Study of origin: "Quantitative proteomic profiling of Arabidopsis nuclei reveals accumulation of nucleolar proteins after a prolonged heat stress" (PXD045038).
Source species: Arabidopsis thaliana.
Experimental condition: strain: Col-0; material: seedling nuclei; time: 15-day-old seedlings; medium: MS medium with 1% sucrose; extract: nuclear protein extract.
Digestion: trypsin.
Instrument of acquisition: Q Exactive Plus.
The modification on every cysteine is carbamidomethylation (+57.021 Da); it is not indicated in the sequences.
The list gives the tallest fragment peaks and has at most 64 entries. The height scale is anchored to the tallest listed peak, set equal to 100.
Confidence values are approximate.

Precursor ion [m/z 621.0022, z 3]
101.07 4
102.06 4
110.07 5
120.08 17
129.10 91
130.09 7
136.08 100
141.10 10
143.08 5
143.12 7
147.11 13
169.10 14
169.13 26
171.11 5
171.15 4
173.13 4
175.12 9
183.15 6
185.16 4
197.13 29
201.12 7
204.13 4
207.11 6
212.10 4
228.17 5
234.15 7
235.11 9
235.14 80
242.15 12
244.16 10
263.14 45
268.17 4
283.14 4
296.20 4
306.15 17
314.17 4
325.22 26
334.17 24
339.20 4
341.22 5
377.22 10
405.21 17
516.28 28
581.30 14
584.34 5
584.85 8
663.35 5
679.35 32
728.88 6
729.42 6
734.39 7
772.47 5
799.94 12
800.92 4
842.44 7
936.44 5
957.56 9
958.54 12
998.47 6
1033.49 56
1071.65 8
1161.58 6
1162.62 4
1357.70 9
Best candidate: VYAAVPVKPSDAFPNASK
Probability: 0.99
Competing matches: none found
Modifications: none
Calculated monoisotopic mass: 1859.9781 Da
Precursor mass error: +3.6 ppm
Share of listed intensity explained: 79%
Backbone bonds with an ion: 12 of 17
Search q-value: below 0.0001
Order not fixed by the main ion series: V1-Y2, P6-V7, S10-D11, P14-A16
Annotation: {"y1 +K": 147.11, "y2 +S": 234.15, "y5 +PNA": 516.28, "y6 +F": 663.35, "y7 +A": 734.39, "y9 +SD": 936.44, "y10 +P": 1033.49, "y11 +K": 1161.58, "y11 2+": 581.30, "y13 +PV": 1357.70, "y13 2+": 679.35, "y14 2+ +V": 728.88, "y16 2+ +AA": 799.94, "b2 +VY": 263.14, "b3 +A": 334.17, "b4 +A": 405.21, "y1-H2O": 129.10, "y1-NH3": 130.09, "a2": 235.14, "internal AA": 143.08, "internal AV-CO": 143.12, "internal VP-CO": 169.13, "internal AV": 171.11, "internal VP": 197.13, "internal YA-CO": 207.11, "internal PN": 212.10, "internal VK": 228.17, "internal YA": 235.11, "internal AAV": 242.15, "internal AVP": 268.17, "internal PNA": 283.14, "internal VPV": 296.20, "internal PVK": 325.22, "internal AAVP": 339.20, "F immonium": 120.08, "Y immonium": 136.08}